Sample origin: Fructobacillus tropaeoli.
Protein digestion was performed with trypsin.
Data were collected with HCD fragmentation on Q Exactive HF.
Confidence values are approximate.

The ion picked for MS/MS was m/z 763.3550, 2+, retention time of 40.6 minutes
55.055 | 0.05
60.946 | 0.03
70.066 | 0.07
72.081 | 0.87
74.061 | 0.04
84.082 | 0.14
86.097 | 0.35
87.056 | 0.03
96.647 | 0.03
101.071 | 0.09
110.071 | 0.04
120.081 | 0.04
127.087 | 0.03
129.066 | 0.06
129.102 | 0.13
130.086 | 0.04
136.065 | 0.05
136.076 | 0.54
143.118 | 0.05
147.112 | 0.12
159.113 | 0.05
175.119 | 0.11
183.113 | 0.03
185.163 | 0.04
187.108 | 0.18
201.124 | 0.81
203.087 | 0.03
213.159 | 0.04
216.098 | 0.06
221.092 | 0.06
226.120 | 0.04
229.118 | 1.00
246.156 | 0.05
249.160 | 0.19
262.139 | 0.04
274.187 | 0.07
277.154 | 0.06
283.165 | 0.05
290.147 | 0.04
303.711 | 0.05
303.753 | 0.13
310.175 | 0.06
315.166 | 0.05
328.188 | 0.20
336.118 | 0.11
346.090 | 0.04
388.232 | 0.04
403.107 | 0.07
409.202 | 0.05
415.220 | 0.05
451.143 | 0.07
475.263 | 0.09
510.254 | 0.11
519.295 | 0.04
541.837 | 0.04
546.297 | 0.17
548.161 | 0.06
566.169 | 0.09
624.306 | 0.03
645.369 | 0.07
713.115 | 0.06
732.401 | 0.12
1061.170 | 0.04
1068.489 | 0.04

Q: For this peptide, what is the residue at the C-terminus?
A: Residue: lysine (K).

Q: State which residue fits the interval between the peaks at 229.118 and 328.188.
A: Spacing 99.070 -> valine (V), residue mass 99.068.

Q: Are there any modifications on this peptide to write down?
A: Negative.

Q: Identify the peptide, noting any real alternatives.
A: DLVSGAQSEETFDK, 0.99

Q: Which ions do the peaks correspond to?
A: immonium V (72.081); immonium T (74.061); immonium K-NH3 (84.082); immonium L/I (86.097); immonium Q (101.071); immonium F (120.081); internal GA (129.066); y1-H2O (129.102); y1-NH3 (130.086); y1 (147.112); internal VS-CO (159.113); internal LV-CO (185.163); internal VS (187.108); a2 (201.124); internal LV (213.159); internal QS (216.098); b2 (229.118); y2 (262.139); b3-H2O (310.175); internal VSGA (315.166); b3 (328.188); y3 (409.202); b4 (415.220); y4 (510.254)

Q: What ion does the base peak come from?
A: m/z 229.118, ion b2, the first 2 residues (DL), charge 1+.